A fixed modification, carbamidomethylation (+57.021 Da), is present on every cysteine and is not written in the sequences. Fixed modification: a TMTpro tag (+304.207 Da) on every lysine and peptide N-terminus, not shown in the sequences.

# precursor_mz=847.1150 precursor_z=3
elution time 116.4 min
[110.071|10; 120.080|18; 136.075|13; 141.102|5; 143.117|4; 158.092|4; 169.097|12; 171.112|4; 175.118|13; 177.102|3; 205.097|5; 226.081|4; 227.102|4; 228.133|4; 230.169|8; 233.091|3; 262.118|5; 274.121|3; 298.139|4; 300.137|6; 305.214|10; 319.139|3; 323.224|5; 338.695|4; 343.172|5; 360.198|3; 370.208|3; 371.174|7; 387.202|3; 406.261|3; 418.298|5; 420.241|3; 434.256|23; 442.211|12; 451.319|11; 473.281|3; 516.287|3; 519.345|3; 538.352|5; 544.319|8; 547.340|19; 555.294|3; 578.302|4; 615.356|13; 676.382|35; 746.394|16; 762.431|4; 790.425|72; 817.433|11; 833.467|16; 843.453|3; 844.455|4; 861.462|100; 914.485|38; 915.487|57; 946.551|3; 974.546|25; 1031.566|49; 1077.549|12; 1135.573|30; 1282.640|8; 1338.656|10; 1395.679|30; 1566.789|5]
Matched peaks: 175.118 -> y1, 360.198 -> y3, 473.281 -> y4, 544.319 -> y5, 615.356 -> y6, 746.394 -> y7, 817.433 -> y8, 914.485 -> y9, 1077.549 -> y10, 1338.656 -> y13, 1395.679 -> y14, 434.256 -> b1, 547.340 -> b2, 676.382 -> b3, 790.425 -> b4, 861.462 -> b5, 974.546 -> b6, 1031.566 -> b7, 158.092 -> y1-NH3, 343.172 -> y3-NH3, 843.453 -> b5-H2O, 406.261 -> a1, 519.345 -> a2, 762.431 -> a4, 833.467 -> a5, 946.551 -> a6, 141.102 -> PA-CO internal, 143.117 -> LG-CO internal, 169.097 -> PA internal, 171.112 -> LG internal, 177.102 -> GF-CO internal, 205.097 -> GF internal, 228.133 -> IN internal, 262.118 -> GGF internal, 274.121 -> AMA internal, 300.137 -> PAM internal, 319.139 -> GGFG internal, 370.208 -> AAIN internal, 371.174 -> PAMA internal, 387.202 -> MAAI internal, 442.211 -> PAMAA internal, 555.294 -> PAMAAI internal, 120.080 -> imm F, 136.075 -> imm Y, 305.214 -> tag ion
Top candidate: ELENALGIGGFGYPAMAAINAR
Match probability: 99%
Modifications: only the fixed ones
Formula: C107[13C]7H180N28[15N]2O33S
Theoretical neutral mass: 2538.3225 Da
Precursor error: +0.3 ppm
Explained intensity: 79%
Precursor neutral mass: 2538.323 Da
Peptide ends: one end was not made by the enzyme
Stretches of unproven order: G10-G12, N20-A21

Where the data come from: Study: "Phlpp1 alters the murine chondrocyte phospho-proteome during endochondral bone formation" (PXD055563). The sample was taken from Mus musculus. Sample conditions: material: chondrocytes; extract: total protein (unenriched); fraction: 10. Protein digestion was performed with trypsin. Source instrument: Orbitrap Fusion Lumos.